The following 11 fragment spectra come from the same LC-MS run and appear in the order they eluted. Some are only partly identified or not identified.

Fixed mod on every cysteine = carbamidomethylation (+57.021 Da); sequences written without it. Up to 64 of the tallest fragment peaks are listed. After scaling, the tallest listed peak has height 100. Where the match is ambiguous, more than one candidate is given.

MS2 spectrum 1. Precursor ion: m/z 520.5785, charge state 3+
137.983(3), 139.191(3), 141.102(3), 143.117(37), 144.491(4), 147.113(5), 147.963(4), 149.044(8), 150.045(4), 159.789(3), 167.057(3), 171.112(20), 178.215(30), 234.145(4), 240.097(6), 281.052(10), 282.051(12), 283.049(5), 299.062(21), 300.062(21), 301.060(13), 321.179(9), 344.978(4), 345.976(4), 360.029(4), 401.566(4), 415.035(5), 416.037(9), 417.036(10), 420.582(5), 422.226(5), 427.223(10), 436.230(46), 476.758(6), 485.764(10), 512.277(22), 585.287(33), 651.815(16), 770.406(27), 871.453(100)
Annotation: none made
Putative peptide: none found

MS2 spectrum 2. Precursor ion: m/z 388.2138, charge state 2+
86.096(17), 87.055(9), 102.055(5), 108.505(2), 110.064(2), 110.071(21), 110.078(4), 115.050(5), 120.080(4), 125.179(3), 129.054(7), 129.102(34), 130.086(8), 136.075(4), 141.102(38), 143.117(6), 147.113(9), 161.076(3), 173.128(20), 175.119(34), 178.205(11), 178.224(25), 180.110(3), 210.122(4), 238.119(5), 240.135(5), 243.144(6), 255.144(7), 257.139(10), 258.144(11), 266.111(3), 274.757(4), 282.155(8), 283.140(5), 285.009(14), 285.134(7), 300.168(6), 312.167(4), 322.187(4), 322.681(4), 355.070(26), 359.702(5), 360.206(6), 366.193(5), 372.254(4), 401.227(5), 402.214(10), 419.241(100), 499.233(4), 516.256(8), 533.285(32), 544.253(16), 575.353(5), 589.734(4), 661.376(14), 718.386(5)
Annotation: none made
Putative peptide: no peptide assigned

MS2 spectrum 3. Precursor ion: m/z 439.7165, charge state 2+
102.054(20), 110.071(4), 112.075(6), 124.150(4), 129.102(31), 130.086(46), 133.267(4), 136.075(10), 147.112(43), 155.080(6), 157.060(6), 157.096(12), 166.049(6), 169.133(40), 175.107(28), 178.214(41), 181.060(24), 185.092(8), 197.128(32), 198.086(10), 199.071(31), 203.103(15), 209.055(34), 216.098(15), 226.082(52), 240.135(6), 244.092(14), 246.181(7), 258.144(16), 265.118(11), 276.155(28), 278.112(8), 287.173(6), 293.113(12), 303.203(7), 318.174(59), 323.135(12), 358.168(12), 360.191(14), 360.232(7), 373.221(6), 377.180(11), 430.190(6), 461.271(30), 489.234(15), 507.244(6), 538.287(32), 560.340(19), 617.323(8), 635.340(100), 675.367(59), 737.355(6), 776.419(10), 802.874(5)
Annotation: y5 635.340; y5^2+ 318.174; b2-H2O 226.082; y1-NH3 130.086; y1 147.112; internal PV-CO 169.133; y4 538.287; internal PV 197.128; y1-H2O 129.102; y2 276.155; a1 102.054; y2-H2O 258.144; internal PVYE 489.234; a2 216.098; internal PVY 360.191; b2 244.092; b3-H2O 323.135; internal YE 293.113; internal YE-CO 265.118; immonium Y 136.075; y5-H2O 617.323
Putative peptide: ENPVYEK
Match confidence: toss-up, 45%
Alternative assignments: something unlisted - toss-up, 55%

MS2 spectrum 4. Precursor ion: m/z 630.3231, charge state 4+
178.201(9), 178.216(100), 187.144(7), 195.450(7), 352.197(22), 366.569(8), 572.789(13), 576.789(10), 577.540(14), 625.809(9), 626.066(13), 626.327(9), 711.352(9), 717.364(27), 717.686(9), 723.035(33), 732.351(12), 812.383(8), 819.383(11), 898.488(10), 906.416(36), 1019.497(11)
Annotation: none made
Putative peptide: no peptide assigned

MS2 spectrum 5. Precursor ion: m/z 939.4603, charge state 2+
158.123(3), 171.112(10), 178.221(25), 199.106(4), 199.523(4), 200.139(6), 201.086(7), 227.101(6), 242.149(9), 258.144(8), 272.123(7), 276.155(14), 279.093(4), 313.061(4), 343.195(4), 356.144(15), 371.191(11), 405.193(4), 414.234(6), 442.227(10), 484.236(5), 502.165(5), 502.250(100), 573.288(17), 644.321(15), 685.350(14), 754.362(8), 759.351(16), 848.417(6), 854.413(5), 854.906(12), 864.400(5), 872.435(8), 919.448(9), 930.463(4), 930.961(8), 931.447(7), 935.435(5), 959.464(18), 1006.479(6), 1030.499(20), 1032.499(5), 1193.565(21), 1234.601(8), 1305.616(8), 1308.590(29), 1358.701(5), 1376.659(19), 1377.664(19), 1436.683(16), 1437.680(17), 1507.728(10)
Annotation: y10 1308.590; y9 1193.565; y11 iso1 1437.680; y11 1436.683; b5 685.350; y2 276.155; y2-H2O 258.144; parent-NH3^2+ 930.961; parent-H2O^2+ 930.463; y3 405.193
Putative peptide: RERQDRVFQEEEEK
Match confidence: toss-up, 50%
Alternative assignments: something unlisted - toss-up, 50%

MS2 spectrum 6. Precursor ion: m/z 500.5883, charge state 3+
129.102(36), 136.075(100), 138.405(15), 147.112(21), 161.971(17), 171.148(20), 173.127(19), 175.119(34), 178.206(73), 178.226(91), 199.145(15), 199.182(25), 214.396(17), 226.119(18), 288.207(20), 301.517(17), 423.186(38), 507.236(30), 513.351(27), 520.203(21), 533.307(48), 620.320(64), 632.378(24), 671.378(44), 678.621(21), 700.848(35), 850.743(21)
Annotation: none made
Putative peptide: unidentified

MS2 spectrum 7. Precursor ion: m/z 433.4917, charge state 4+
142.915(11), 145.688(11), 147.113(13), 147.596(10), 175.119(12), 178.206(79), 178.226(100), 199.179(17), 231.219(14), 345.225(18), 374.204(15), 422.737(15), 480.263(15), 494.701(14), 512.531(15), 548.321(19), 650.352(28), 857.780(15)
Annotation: none made
Putative peptide: unidentified

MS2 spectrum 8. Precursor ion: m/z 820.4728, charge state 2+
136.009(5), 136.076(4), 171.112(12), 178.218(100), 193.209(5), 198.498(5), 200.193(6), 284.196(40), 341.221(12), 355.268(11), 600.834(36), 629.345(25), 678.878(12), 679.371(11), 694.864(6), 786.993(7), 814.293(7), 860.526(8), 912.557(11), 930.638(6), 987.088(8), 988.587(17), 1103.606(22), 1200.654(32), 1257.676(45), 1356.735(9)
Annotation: none made
Putative peptide: none found

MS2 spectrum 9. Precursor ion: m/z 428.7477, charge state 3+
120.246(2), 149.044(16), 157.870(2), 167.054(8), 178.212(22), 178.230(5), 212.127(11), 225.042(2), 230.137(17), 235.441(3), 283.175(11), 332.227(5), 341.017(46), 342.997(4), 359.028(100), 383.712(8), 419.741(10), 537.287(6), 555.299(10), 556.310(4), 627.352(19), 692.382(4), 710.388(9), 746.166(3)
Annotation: none made
Putative peptide: unknown

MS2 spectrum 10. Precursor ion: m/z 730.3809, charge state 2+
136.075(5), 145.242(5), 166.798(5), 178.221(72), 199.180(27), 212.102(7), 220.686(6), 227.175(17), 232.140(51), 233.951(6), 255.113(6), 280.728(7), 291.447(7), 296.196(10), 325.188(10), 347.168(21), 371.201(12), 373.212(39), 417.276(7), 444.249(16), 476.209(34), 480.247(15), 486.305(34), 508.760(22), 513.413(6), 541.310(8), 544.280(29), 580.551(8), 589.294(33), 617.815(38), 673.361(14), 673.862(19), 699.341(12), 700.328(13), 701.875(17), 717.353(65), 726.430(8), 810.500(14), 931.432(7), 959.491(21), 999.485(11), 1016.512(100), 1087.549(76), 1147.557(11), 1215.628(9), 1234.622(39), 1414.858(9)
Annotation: none made
Putative peptide: unidentified

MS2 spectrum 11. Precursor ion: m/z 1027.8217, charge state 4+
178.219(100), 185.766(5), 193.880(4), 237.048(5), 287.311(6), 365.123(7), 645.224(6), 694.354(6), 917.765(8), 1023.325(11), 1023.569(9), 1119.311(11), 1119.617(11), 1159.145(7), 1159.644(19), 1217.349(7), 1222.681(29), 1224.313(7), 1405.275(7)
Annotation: none made
Putative peptide: none found

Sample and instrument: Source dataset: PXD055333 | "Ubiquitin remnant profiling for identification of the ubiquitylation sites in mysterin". The origin of the sample is Homo sapiens. Recorded for this sample: strain: HEK293T; material: cells; genotype: mysterin RZ finger mutant (H4509A) overexpression; extract: K-ε-GG ubiquitin remnant peptide enrichment. The protease here was trypsin. Acquisition details: instrument Orbitrap Fusion Lumos, fragmentation HCD.